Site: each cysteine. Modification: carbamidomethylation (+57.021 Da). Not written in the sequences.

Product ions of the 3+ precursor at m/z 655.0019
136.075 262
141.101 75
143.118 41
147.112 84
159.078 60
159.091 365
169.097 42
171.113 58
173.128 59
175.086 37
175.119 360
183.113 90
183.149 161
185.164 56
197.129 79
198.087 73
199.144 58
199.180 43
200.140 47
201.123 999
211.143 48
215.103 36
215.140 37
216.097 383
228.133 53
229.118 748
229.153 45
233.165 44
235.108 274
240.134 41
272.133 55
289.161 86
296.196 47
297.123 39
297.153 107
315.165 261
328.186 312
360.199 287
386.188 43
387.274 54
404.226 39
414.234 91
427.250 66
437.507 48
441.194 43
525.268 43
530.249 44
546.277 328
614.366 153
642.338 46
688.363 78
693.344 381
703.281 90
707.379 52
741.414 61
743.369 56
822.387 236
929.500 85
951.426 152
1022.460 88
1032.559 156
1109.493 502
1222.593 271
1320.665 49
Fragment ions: 175.119 -> y1 +R, 289.161 -> y2 +N, 360.199 -> y3 +A, 546.277 -> y4 +W, 693.344 -> y5 +F, 822.387 -> y6 +E, 951.426 -> y7 +E, 1022.460 -> y8 +A, 1109.493 -> y9 +S, 1222.593 -> y10 +I, 229.118 -> b2 +DL, 328.186 -> b3 +V, 427.250 -> b4 +V, 642.338 -> b6 +SQ, 741.414 -> b7 +V, 272.133 -> y2-NH3, 201.123 -> a2, 198.087 -> internal SQ-H2O, 199.144 -> internal VV, 200.140 -> internal QV-CO, 216.097 -> internal SQ, 228.133 -> internal QV, 297.153 -> internal VSQ-H2O, 315.165 -> internal VSQ, 414.234 -> internal VVSQ, 159.091 -> imm(W)
Candidates:
1. DLVVSQVISAEEFWANR | 99%
PTMs: none | Molecular formula: C88H135N23O28 | Intensity explained: 70% | Cleavages seen: 14 of 16 | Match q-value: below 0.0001 | Protein's organism: Homo sapiens | Observed mass: 1961.984 Da

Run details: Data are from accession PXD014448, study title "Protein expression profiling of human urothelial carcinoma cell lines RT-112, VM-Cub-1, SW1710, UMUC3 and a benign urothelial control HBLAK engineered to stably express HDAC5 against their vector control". organism=Homo sapiens. Experimental condition: strain: RT-112; material: cultured cells; genotype: empty vector control; health: urothelial carcinoma; medium: DMEM GlutaMAX with 10% fetal calf serum. Proteolysis was carried out with trypsin. The fragmentation method was HCD, and the measurements were made on Q Exactive.